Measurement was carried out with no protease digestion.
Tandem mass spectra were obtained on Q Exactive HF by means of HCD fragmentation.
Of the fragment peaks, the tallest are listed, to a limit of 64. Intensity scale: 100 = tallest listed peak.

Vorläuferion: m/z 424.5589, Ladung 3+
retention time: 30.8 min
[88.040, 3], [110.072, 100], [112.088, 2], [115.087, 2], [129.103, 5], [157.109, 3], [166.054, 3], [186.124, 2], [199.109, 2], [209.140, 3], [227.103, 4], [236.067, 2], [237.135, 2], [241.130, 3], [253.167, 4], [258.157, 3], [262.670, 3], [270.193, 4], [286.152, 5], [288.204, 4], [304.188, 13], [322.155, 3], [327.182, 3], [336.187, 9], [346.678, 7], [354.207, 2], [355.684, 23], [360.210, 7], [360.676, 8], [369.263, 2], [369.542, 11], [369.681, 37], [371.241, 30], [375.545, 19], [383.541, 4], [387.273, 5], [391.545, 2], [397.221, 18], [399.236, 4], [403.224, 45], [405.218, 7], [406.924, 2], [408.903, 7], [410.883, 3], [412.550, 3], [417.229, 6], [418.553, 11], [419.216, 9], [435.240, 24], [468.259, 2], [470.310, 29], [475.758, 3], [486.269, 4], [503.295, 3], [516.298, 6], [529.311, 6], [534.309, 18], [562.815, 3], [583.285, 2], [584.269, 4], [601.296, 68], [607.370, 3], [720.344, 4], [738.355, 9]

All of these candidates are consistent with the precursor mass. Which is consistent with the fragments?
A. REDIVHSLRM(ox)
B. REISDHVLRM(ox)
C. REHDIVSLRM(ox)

REISDHVLRM(ox), listed as B. Number of matched b and y ions: 6 for A, 13 for B and 6 for C.

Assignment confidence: confident
Matched peaks: y(1) 166.054, y(2) 322.155, y(3) 435.240, y(4) 534.309, y(5)++ 336.187, b(2) 286.152, b(3) 399.236, b(4) 486.269, b(5) 601.296, b(6) 738.355, b(6)++ 369.681, b(7)++ 419.216, b(8)++ 475.758, y(3)-H2O 417.229, y(4)-CH4SO 470.310, y(4)-H2O 516.298, y(5)-CH4SO 607.370, y(5)-CH4SO++ 304.188, b(4)-H2O 468.259, b(5)-H2O 583.285, b(5)-NH3 584.269, b(6)-H2O 720.344, b(6)-H2O++ 360.676, a(2) 258.157, a(3) 371.241, precursor-CH4SO+++ 403.224, precursor-H2O+++ 418.553, internal HV-CO 209.140, internal HV 237.135, internal LR 270.193, internal VLR 369.263, imm. D 88.040, imm. H 110.072, imm. R-NH3 112.088